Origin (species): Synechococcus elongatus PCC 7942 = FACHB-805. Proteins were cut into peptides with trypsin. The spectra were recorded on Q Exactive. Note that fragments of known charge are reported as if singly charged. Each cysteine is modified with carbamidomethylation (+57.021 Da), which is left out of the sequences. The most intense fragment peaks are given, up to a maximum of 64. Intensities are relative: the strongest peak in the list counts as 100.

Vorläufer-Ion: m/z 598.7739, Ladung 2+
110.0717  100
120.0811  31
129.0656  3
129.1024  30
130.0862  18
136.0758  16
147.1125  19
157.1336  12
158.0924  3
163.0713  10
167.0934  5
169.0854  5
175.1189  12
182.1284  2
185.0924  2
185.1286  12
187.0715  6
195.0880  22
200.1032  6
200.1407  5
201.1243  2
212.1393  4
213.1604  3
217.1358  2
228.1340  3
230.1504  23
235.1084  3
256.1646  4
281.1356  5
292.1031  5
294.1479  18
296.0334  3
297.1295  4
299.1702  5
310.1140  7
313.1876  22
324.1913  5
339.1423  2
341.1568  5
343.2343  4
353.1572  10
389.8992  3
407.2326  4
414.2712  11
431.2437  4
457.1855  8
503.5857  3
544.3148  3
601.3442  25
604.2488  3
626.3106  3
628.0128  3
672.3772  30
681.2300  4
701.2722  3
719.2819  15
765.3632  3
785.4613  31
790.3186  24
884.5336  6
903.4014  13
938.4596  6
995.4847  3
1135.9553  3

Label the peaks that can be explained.
147.1125 is y_1; 294.1479 is y_2; 407.2326 is y_3; 195.0880 is b_2; 310.1140 is b_3; 457.1855 is b_4; 604.2488 is b_5; 719.2819 is b_6; 790.3186 is b_7; 903.4014 is b_8; 129.1024 is y_1-H2O; 130.0862 is y_1-NH3; 230.1504 is y_2-CH4SO; 343.2343 is y_3-CH4SO; 414.2712 is y_4-CH4SO; 938.4596 is y_8-CH4SO; 995.4847 is y_9-CH4SO; 292.1031 is b_3-H2O; 701.2722 is b_6-H2O; 167.0934 is a_2; 157.1336 is int. AL-CO; 185.1286 is int. AL; 187.0715 is int. DA; 110.0717 is immonium H; 120.0811 is immonium F

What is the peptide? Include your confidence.
HGDFFDALM(ox)K, probability 99%

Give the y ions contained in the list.
y1, y2 and y3.